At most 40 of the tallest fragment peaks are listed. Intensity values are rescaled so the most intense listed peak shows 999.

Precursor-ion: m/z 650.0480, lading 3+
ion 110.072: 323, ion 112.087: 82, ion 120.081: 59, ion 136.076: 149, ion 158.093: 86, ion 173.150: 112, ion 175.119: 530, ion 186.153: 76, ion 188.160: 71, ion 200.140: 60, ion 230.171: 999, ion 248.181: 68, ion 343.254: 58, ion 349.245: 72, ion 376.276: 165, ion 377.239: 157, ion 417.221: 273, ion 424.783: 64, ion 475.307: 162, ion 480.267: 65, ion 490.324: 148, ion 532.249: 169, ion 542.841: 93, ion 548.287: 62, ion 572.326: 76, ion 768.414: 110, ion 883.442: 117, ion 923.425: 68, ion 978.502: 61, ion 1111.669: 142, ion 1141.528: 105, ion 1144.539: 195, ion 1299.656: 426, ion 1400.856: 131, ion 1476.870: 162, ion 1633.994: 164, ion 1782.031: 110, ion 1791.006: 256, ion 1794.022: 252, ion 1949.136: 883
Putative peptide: LSDK[TMT6plex]GLK[TMT6plex]AELMER
Confidence: tentative
Measured neutral mass: 1947.122 Da
What each peak is: [(230.171, "whole tag"), (175.119, "y1"), (1400.856, "b9"), (158.093, "y1-NH3"), (112.087, "imm(R-NH3)"), (548.287, "y4")]

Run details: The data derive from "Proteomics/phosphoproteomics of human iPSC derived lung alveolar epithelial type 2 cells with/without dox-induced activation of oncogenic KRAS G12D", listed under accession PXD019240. Source species: Homo sapiens. The sample: strain: iPSC line with NKX2-1 GFP and SFTPC tdTomato reporters; material: iPSC-derived alveolar epithelial type 2 cells; genotype: doxycycline-inducible KRAS G12D in AAVS1; extract: whole proteome; tmt mix: doxycycline vs vehicle. Digestion of the proteins employed trypsin. Data acquired on Q Exactive HF-X. Fragments with a clear isotope pattern were recalculated as singly charged ions.